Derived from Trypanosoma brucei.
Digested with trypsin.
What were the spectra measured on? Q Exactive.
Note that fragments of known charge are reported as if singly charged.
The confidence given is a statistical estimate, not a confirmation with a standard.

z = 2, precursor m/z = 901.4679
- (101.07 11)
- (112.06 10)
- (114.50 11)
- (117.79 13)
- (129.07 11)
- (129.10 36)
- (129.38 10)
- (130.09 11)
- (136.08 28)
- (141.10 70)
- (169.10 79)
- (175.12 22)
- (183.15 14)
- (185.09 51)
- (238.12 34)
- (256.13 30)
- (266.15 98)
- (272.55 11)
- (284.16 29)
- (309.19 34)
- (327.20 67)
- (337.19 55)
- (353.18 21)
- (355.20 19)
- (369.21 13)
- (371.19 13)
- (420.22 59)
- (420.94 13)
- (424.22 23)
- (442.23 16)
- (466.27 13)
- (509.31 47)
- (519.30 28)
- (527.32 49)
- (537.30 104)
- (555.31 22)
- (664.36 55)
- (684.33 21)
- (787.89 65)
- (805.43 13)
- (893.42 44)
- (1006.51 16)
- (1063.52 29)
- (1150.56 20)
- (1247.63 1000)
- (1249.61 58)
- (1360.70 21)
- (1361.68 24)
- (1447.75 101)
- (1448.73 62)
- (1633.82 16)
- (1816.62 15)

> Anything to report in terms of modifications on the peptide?
No, nothing to report.

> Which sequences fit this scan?
APSVSLPSGLNDTLSSTR - 0.99

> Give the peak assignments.
* 141.10 = a2+
* 169.10 = b2+
* 175.12 = y1+
* 185.09 = PS internal
* 238.12 = b3-H2O+
* 256.13 = b3+
* 266.15 = PSV-H2O internal
* 284.16 = PSV internal
* 327.20 = a4+
* 337.19 = b4-H2O+
* 355.20 = b4+
* 371.19 = PSVS internal
* 424.22 = b5-H2O+
* 442.23 = b5+
* 527.32 = a6+
* 537.30 = b6-H2O+
* 555.31 = b6+
* 664.36 = y6+
* 893.42 = y8+
* 1006.51 = y9+
* 1063.52 = y10+
* 1150.56 = y11+
* 1247.63 = y12+
* 1360.70 = y13+
* 1447.75 = y14+
* 1633.82 = y16+

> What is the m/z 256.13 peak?
At m/z 256.13: b3+, corresponding to the first 3 residues (APS), charge 1+.

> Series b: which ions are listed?
b2, b3, b4, b5 and b6.

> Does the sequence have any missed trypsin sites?
None present.

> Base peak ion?
For m/z 1247.63, the assignment is y12+: the last 12 residues (PSGLNDTLSSTR), charge 1+.